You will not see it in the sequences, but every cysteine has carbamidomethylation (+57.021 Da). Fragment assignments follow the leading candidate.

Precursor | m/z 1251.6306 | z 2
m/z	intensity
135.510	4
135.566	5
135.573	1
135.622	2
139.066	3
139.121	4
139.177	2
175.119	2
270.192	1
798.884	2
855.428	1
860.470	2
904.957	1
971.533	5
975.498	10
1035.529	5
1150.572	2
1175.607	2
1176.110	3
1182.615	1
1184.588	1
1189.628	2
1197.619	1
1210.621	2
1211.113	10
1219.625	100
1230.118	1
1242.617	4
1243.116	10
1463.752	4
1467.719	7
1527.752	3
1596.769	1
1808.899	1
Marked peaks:
175.119  y1
1035.529  y8
1527.752  y12
270.192  b2
860.470  b7
975.498  b8
1189.628  b10
1467.719  b12
1596.769  b13
798.884  b13^2
855.428  b14^2
1808.899  b15
904.957  b15^2
971.533  y8-CH4SO
1463.752  y12-CH4SO
1219.625  p-CH4SO^2
1242.617  p-H2O^2
1243.116  p-NH3^2
Candidates:
  RIPIHNEDITYDELVLM[+15.9949]MQR: 50%
  RIPIHNEDITYDELVLMM[+15.9949]QR: 50%
The fragments leave the site open.
Species: Homo sapiens

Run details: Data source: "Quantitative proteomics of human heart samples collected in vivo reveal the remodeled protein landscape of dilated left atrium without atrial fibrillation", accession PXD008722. In terms of species, the sample is from Homo sapiens. Cleavage enzyme: trypsin. Precursors were fragmented using HCD; instrument: Q Exactive.